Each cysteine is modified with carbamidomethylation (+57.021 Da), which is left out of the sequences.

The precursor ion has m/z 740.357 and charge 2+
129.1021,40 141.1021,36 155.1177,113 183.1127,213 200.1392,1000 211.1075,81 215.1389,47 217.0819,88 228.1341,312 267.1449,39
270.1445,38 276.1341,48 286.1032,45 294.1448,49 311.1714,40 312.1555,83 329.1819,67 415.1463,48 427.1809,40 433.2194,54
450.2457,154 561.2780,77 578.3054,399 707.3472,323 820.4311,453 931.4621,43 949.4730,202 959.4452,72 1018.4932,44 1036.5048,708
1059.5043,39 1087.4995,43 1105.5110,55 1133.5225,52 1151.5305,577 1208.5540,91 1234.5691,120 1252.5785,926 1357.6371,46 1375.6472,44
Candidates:
1) NLTDSELEQRQF	firm, 99%
Chemical formula: C62H98N18O24
Theoretical neutral mass: 1478.7001 Da
Share of listed intensity explained: 86%
Cleavages seen: 9 of 11
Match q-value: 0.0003
From protein: Moesin/ezrin/radixin homolog 1 (frm-1, G5EEG8)
Residues: 375-386
Species: Caenorhabditis elegans
Precursor neutral mass: 1478.699 Da
Interpreted peaks: 294.1448 (y(2)), 450.2457 (y(3)), 578.3054 (y(4)), 707.3472 (y(5)), 820.4311 (y(6)), 949.4730 (y(7)), 1036.5048 (y(8)), 1151.5305 (y(9)), 1252.5785 (y(10)), 228.1341 (b(2)), 329.1819 (b(3)), 276.1341 (y(2)-H2O), 433.2194 (y(3)-NH3), 561.2780 (y(4)-NH3), 931.4621 (y(7)-H2O), 1018.4932 (y(8)-H2O), 1133.5225 (y(9)-H2O), 1234.5691 (y(10)-H2O), 211.1075 (b(2)-NH3), 311.1714 (b(3)-H2O), 312.1555 (b(3)-NH3), 427.1809 (b(4)-NH3), 200.1392 (a(2)), 215.1389 (internal LT), 217.0819 (internal TD)

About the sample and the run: Species sampled: Caenorhabditis elegans. Conditions of this sample: strain: syp-4::ha(ie29); gfp::cosa-1(meIs8); genotype: HA-tagged SYP-4, GFP-tagged COSA-1; material: meiotic nuclei from germline; time: young adult (48 hours after L1); medium: peptone-enriched nematode growth medium with E. coli OP50; treatment: bait: anti-HA antibody (SYP-4::HA); extract: anti-HA immunoprecipitation, in-gel digestion. Proteins were subjected to digestion with chymotrypsin.